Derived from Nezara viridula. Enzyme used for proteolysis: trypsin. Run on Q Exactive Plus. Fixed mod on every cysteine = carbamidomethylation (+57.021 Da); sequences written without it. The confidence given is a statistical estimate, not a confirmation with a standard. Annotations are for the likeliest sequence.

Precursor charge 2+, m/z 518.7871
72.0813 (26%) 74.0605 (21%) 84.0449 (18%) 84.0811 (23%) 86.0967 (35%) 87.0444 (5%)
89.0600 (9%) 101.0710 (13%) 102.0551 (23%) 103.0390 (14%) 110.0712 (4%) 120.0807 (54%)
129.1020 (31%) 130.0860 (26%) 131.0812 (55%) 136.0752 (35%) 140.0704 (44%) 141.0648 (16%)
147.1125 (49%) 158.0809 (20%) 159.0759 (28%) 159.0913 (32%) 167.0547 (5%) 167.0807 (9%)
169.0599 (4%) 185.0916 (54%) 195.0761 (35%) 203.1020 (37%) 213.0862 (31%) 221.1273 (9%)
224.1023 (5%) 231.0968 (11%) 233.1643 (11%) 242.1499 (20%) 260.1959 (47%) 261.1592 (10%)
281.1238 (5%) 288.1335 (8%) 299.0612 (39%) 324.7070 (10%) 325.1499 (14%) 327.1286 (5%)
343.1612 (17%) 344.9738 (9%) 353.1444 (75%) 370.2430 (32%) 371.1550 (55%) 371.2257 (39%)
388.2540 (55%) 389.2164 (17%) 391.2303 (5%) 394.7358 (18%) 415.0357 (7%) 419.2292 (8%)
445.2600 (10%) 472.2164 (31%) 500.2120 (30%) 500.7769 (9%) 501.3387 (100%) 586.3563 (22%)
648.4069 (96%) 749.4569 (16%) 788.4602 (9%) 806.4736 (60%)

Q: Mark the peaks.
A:
74.0605	imm. T
84.0449	imm. E-H2O
84.0811	imm. K-NH3
86.0967	imm. L/I
101.0710	imm. Q
102.0551	a1
120.0807	imm. F
129.1020	y1-H2O
130.0860	y1-NH3
131.0812	TG-CO internal
141.0648	TG-H2O internal
147.1125	y1
159.0759	TG internal
203.1020	a2
213.0862	b2-H2O
231.0968	b2
233.1643	FI-CO internal
242.1499	IQ internal
260.1959	y2
261.1592	FI internal
324.7070	y5++
370.2430	y3-H2O
371.1550	b4-H2O
371.2257	y3-NH3
388.2540	y3
389.2164	FIQ internal
394.7358	y7-H2O++
419.2292	GTFI internal
445.2600	y8-H2O++
501.3387	y4
648.4069	y5
749.4569	y6
788.4602	y7-H2O
806.4736	y7

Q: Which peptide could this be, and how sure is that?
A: ETGTFIQLK
Assignment confidence: 99%

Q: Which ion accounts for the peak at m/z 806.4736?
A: m/z 806.4736 is labelled y7, which refers to the last 7 residues (GTFIQLK), charge 1+.

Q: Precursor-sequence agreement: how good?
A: theoretical_mz=518.7873; error=-0.4 ppm.